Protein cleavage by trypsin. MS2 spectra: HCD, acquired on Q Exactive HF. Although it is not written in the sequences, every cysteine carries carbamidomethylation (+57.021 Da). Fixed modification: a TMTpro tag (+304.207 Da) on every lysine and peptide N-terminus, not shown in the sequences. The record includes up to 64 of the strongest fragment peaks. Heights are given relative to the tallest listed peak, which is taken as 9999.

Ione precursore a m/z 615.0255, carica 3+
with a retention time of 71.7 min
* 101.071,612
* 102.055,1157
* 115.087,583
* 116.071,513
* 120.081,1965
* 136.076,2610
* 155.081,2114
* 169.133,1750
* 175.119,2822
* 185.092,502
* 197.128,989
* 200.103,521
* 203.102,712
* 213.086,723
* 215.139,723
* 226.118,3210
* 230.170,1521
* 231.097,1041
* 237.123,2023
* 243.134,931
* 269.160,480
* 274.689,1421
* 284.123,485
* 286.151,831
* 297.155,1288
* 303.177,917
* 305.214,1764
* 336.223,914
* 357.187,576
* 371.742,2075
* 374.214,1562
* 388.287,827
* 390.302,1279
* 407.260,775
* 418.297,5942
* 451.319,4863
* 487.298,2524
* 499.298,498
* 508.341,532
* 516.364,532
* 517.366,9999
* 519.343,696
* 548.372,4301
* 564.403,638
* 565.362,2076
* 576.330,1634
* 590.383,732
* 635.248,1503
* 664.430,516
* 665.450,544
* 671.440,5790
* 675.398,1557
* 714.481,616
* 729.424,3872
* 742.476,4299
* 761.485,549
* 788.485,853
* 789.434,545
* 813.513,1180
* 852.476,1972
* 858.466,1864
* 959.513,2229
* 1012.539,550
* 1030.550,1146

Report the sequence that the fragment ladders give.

Taking the precursor at m/z 615.0255 with its charge of 3+, we get a neutral mass of 1842.055 Da.

Take water plus a proton (19.018) as the start and read the y series from the C-terminus:
y1 175.119: +156.101 = R
y2 303.177: +128.058 = Q
y3 374.214: +71.037 = A
y4 487.298: +113.084 = L/I
y6 729.424: +242.126 = a gap (could be E + L/I, in either order)
y7 858.466: +129.042 = E
y8 959.513: +101.047 = T
y9 1030.550: +71.037 = A
Step from the final y ion to the whole peptide (MH+): 812.51 = an unread stretch

Reading from the N-terminal end, the b series starts at a proton (1.007):
b1 418.297: +417.290 = L/I with the terminal +304.21
b2 517.366: +99.069 = V
b4 671.440: +154.074 = a gap (could be G + P, in either order)
b5 742.476: +71.036 = A
b6 813.513: +71.037 = A

Together the steps give LV{154.074}AAATE{242.126}LAQR, with each open stretch written as its mass. Read L as L or I.

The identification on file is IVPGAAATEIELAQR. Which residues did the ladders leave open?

The gap of 154.074 is PG, calculated 154.074.
The gap of 242.126 is IE, calculated 242.127.
Peptide mass: 1842.054 Da (calculated).

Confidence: very high, 99%
Fragment assignments:
  101.071 immonium Q
  102.055 immonium E
  155.081 int. PG
  169.133 int. VP-28
  175.119 y1
  197.128 int. VP
  200.103 int. AQ
  203.102 int. TE-28
  213.086 int. TE-18
  215.139 int. EI-28
  226.118 int. PGA
  231.097 int. TE
  243.134 int. EI
  286.151 y2-17
  297.155 int. PGAA
  303.177 y2
  305.214 tag ion
  357.187 y3-17
  374.214 y3
  390.302 a1
  418.297 b1
  487.298 y4
  517.366 b2
  671.440 b4
  714.481 a5
  729.424 y6
  742.476 b5
  813.513 b6
  858.466 y7
  959.513 y8
  1012.539 y9-18
  1030.550 y9